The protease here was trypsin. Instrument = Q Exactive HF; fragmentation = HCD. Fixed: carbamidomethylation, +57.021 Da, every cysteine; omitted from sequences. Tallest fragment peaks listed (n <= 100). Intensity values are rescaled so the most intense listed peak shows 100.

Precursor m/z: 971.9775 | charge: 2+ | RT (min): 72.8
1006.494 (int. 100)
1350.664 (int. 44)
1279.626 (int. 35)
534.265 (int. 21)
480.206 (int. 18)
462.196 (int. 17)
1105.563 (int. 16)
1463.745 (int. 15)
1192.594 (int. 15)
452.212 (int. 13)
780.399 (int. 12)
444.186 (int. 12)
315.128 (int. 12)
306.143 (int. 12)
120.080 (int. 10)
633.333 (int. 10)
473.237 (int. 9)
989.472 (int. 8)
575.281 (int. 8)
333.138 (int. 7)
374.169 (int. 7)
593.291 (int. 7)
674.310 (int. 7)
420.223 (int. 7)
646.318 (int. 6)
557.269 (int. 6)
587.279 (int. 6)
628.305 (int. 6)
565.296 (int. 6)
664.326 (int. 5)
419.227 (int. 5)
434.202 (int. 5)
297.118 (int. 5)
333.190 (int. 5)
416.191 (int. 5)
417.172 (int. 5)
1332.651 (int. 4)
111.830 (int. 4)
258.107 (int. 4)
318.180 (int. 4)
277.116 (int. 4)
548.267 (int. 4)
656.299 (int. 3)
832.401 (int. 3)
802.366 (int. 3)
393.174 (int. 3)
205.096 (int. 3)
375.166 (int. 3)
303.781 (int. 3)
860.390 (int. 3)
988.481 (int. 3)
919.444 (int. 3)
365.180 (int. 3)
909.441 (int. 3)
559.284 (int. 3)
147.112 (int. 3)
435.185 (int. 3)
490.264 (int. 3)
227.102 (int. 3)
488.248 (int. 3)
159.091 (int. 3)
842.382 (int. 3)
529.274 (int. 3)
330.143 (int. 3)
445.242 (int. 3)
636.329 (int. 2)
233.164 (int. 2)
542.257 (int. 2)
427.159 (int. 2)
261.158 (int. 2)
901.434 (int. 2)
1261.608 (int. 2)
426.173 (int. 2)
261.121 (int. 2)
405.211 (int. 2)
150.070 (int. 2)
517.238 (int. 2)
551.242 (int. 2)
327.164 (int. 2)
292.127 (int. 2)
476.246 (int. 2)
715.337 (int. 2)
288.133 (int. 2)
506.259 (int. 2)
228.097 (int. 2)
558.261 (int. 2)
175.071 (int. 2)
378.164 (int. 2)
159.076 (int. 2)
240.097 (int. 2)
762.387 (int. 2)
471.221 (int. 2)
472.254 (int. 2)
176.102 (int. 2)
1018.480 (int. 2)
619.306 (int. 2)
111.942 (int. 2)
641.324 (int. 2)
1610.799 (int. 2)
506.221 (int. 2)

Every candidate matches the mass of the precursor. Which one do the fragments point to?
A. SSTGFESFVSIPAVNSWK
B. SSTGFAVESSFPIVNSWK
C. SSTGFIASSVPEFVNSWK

C, peptide SSTGFIASSVPEFVNSWK.

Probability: 0.99
Marked peaks:
120.080 → F immonium
147.112 → y1
159.076 → int TG
159.091 → W immonium
175.071 → b2
205.096 → int GF
227.102 → int PE
233.164 → int FI-CO
258.107 → b3-H2O
261.158 → int FI
277.116 → int EF
288.133 → int TGF-H2O
306.143 → int TGF
315.128 → b4-H2O
318.180 → int GFI
333.138 → b4
333.190 → y2
374.169 → int PEF
393.174 → int STGF
419.227 → int TGFI
420.223 → y3
452.212 → a5
462.196 → b5-H2O
473.237 → int VPEF
480.206 → b5
517.238 → y4-NH3
534.265 → y4
565.296 → a6
575.281 → b6-H2O
587.279 → int PEFVN
593.291 → b6
633.333 → y5
636.329 → a7
646.318 → b7-H2O
664.326 → b7
674.310 → int PEFVNS
762.387 → y6-H2O
780.399 → y6
909.441 → y7
919.444 → b10-H2O
988.481 → y8-H2O
989.472 → y8-NH3
1006.494 → y8
1105.563 → y9
1192.594 → y10
1261.608 → y11-H2O
1279.626 → y11
1332.651 → y12-H2O
1350.664 → y12
1463.745 → y13